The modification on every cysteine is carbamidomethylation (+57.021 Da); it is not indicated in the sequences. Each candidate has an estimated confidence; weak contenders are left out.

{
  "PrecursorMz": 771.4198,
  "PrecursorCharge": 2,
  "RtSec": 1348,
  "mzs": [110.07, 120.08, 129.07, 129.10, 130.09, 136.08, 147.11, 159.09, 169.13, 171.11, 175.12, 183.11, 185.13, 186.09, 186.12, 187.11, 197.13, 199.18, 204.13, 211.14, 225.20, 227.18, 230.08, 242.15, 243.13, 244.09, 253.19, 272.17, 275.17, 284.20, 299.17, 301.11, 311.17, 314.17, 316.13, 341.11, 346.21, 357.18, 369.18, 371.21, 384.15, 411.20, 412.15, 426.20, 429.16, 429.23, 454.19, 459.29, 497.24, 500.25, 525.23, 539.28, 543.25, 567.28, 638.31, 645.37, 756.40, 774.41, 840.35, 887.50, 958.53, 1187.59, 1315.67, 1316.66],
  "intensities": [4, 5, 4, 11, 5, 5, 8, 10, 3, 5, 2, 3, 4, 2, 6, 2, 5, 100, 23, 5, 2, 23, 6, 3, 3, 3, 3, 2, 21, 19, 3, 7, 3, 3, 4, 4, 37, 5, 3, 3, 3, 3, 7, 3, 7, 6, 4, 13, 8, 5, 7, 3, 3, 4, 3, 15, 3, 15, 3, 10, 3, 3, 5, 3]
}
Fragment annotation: 147.11 [y1]; 204.13 [y2]; 275.17 [y3]; 346.21 [y4]; 459.29 [y5]; 645.37 [y6]; 774.41 [y7]; 887.50 [y8]; 958.53 [y9]; 1315.67 [y13]; 227.18 [b2]; 284.20 [b3]; 129.10 [y1-H2O]; 130.09 [y1-NH3]; 186.12 [y2-H2O]; 187.11 [y2-NH3]; 756.40 [y7-H2O]; 567.28 [b6-NH3]; 638.31 [b7-NH3]; 199.18 [a2]; 129.07 [int GA]; 171.11 [int IG]; 185.13 [int AI]; 186.09 [int NA]; 230.08 [int DN]; 242.15 [int IGA]; 243.13 [int IE]; 244.09 [int GAD]; 299.17 [int NAI]; 301.11 [int ADN]; 314.17 [int AIE]; 316.13 [int EW]; 357.18 [int IGAD]; 371.21 [int WIA]; 500.25 [int AIEW]; 159.09 [Imm-W]
Likeliest peptide: LIGADNAIEWIAAGK
P(correct): 99%
Molecular formula: C70H112N18O21
Precursor error: +0.1 ppm
Backbone bonds with an ion: 11 of 14
Neutral mass: 1540.825 Da

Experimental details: The proteins had been digested by trypsin. Mass spectrometer Q Exactive, fragmentation HCD.